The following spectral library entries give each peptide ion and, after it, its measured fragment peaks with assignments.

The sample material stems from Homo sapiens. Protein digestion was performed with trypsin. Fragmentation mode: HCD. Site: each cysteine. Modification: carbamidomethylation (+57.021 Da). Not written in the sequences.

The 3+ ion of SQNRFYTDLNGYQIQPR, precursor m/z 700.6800
101.071	15	Imm-Q
110.072	22	?
120.081	26	Imm-F
129.102	15	?
136.076	68	Imm-Y
147.113	10	?
175.119	18	y1
185.165	15	?
201.123	13	?
213.160	11	?
215.140	11	?
216.098	12	b2
217.082	11	internal TD
249.160	13	?
255.145	14	y2-NH3
272.172	62	y2
329.128	17	?
347.138	10	?
400.230	37	y3
486.242	10	b4
513.314	64	y4
624.346	16	y5-NH3
633.311	15	b5
641.373	77	y5
648.801	11	b11++
756.861	10	?
796.373	23	b6
797.366	17	?
804.438	24	y6
815.465	9	?
861.457	58	y7
897.428	9	b7
940.464	12	?
958.474	12	y8-NH3
975.499	44	y8
1012.447	100	b8
1125.533	18	b9
1142.564	11	?
1296.594	15	b11
1312.668	12	?
Match confidence: 0.99

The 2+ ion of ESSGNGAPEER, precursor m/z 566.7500
102.055	7	a1
126.055	4	?
129.102	4	?
137.117	8	?
145.061	4	internal SG
155.127	4	?
171.076	10	?
175.119	14	y1
181.061	4	?
189.087	8	a2
199.071	12	b2-H2O
203.066	4	?
217.082	6	b2
250.082	4	?
259.104	5	internal SGN
265.632	6	?
266.159	6	?
268.093	5	?
286.103	5	b3-H2O
304.161	21	y2
325.115	6	?
342.141	6	?
412.146	3	?
433.204	4	y3
498.760	13	?
513.231	10	y4-NH3
514.190	17	b6-H2O
530.257	100	y4
601.294	15	y5
624.831	4	?
658.315	47	y6
686.335	4	?
755.330	5	y7-NH3
761.343	5	?
772.359	15	y7
812.352	8	y8-NH3
829.380	21	y8
832.378	6	?
899.386	4	y9-NH3
916.411	22	y9
Match confidence: 0.90

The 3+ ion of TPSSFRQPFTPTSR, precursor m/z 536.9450
197.129	2	?
199.107	8	b2
230.630	2	y4++
242.185	2	?
392.194	2	?
402.706	2	b7++
416.725	4	?
441.255	2	?
460.251	29	y4
497.257	5	?
503.260	17	y13+++
510.765	2	?
517.275	2	?
524.764	2	b9++
531.273	2	prec-NH3+++
534.244	2	?
561.296	10	y5
589.336	8	?
606.301	1	?
618.825	6	y10++
636.318	6	?
653.831	2	y11-NH3++
662.343	28	y11++
683.842	2	?
696.852	7	y12-H2O++
697.351	8	y12-NH3++
703.348	2	internal PSSFRQ
704.341	1	?
705.859	100	y12++
708.361	2	y6
710.860	2	?
735.391	2	?
739.372	2	?
745.869	2	y13-NH3++
754.390	18	y13++
804.398	2	b7
805.420	12	y7
832.440	33	?
933.481	2	y8
1084.528	2	?
Match confidence: 0.99

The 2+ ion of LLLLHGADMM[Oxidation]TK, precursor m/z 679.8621
110.071	37	Imm-H
120.081	5	?
127.087	4	?
129.102	16	y1-H2O
130.086	12	y1-NH3
136.076	10	?
147.113	19	y1
166.061	4	?
175.119	10	?
178.134	6	?
195.087	6	internal HG
199.181	58	a2
223.156	6	internal LH-CO
227.175	100	b2
230.150	5	y2-H2O
248.161	19	y2
251.151	10	internal LH
295.238	5	?
331.198	5	y3-CH4SO
340.259	30	b3
364.234	6	internal LLH
381.152	10	internal HGAD
395.197	4	y3
462.239	8	y4-CH4SO
526.235	7	y4
562.407	6	a5
577.268	4	y5-CH4SO
590.403	5	b5
595.229	6	?
641.265	4	y5
648.304	5	y6-CH4SO
687.315	4	?
705.324	26	y7-CH4SO
769.321	26	y7
833.487	7	b8
842.383	31	y8-CH4SO
906.380	19	y8
955.466	7	y9-CH4SO
1019.470	6	y9
1068.550	7	y10-CH4SO
Match confidence: 0.85
Other possibilities: LLLLHGADM[Oxidation]MTK	0.15